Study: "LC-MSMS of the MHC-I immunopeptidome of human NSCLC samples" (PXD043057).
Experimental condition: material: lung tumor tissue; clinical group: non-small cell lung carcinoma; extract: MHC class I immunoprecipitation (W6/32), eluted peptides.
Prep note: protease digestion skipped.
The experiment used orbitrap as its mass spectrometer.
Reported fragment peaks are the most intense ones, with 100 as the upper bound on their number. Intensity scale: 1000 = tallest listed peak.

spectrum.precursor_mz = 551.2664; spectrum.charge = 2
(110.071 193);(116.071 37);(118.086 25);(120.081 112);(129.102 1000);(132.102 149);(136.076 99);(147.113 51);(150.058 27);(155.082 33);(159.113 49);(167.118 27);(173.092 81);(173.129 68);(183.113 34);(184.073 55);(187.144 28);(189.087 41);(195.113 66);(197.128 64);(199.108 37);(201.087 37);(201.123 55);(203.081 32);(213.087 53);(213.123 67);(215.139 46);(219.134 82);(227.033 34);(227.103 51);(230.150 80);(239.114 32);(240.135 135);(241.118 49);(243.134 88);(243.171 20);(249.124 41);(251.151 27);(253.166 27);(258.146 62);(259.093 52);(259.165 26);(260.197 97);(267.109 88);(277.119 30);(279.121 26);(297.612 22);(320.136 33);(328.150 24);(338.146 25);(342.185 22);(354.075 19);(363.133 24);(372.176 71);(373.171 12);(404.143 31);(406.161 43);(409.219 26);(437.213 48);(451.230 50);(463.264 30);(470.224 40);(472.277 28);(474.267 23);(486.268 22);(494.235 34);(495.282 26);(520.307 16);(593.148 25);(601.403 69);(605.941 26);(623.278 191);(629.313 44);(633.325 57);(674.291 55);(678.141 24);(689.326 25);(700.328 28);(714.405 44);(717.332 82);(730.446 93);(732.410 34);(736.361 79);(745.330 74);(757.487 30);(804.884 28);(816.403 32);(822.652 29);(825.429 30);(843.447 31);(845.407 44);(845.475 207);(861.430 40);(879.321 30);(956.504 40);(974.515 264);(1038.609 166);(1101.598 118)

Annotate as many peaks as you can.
[(132.102, "y1+ +L"), (219.134, "y2+ +S"), (267.109, "b2+ +HE"), (338.146, "b3+ +A"), (437.213, "b4+ +V"), (494.235, "b5+ +G"), (623.278, "b6+ +E"), (736.361, "b7+ +I"), (201.123, "y2-H2O+"), (320.136, "b3-H2O+"), (239.114, "a2+"), (409.219, "a4+"), (110.071, "imm(H)")]

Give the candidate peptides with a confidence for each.
HEAVGEIM(ox)SL
Match confidence: high
Also possible: none